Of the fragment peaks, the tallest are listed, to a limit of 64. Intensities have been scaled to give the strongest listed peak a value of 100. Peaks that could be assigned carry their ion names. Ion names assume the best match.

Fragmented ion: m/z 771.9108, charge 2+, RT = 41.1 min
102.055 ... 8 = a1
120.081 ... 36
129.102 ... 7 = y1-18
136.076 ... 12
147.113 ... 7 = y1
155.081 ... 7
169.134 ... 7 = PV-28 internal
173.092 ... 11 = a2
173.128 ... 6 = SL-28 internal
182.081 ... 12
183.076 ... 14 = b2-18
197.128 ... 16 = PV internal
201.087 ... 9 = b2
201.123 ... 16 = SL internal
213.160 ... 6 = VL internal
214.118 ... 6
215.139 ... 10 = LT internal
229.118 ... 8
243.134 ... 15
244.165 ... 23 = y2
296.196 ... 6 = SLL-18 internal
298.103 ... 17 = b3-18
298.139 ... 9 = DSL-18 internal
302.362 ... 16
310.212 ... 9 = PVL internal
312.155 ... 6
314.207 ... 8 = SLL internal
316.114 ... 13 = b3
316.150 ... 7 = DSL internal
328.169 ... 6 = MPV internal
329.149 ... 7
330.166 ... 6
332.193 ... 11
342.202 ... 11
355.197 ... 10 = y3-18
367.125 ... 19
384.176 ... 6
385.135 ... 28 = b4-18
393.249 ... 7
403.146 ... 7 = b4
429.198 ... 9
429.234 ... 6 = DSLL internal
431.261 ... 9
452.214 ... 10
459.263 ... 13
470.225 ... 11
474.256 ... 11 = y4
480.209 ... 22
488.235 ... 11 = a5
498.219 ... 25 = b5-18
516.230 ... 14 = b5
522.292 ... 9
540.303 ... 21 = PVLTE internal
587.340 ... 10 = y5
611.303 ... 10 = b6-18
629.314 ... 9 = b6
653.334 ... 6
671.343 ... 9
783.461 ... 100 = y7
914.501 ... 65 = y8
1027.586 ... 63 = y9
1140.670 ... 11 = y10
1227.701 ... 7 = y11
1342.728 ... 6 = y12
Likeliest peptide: EADSLLMPVLTEPK
Chance of being right: 99%
Chemical formula: C68H115N15O23S | Calculated mass: 1541.8011 Da | Share of listed intensity explained: 69% | Backbone bonds with an ion: 10 of 13 | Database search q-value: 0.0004 | Neutral mass: 1541.807 Da | Order not fixed by the main ion series: E1-A2, P8-V9, T11-E12

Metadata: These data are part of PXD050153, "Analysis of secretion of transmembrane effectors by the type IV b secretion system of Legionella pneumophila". The sample is from Legionella pneumophila. The proteins were cleaved with trypsin. Instrument and fragmentation method: Q Exactive, HCD.